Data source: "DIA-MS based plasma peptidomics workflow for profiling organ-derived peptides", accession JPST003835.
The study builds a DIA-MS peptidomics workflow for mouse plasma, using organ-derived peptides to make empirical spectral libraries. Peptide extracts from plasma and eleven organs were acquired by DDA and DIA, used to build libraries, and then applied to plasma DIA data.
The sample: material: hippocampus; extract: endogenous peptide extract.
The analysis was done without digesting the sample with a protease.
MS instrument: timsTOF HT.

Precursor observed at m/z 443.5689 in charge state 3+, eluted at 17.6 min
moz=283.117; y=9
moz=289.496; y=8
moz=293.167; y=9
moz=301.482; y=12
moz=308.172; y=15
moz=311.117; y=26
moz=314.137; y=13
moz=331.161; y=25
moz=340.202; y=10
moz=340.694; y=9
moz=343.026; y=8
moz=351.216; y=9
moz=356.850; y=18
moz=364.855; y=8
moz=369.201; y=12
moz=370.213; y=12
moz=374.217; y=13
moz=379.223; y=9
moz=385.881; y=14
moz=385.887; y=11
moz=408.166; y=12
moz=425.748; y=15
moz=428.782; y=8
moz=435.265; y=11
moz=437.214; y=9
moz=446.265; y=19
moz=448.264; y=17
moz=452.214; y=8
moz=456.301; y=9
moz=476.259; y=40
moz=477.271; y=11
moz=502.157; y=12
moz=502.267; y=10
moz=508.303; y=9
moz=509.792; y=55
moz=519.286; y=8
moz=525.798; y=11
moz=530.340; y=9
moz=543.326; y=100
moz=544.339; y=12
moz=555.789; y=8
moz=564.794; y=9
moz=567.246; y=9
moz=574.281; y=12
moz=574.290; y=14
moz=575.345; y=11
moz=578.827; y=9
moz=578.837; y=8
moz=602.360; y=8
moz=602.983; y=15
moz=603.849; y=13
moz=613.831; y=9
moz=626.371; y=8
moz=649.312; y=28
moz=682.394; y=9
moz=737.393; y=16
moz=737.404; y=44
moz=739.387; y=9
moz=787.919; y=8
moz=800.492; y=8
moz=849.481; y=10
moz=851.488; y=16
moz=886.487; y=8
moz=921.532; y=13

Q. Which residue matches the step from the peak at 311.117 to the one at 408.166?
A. Observed 97.049, residue mass 97.053, matched to proline (P).

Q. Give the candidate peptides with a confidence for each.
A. (ac)-MHPALGHPRALS
Conf.: confident, 99%

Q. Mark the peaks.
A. 283.117 [a2], 308.172 [internal-LGH], 311.117 [b2], 340.694 [y6++], 369.201 [y7++], 385.881 [y11+++], 408.166 [b3], 425.748 [y8++], 446.265 [y4], 476.259 [internal-PALGH], 509.792 [y10++], 543.326 [y5], 555.789 [b10++], 574.281 [b5-H2O], 649.312 [b6], 737.404 [y7], 921.532 [y9]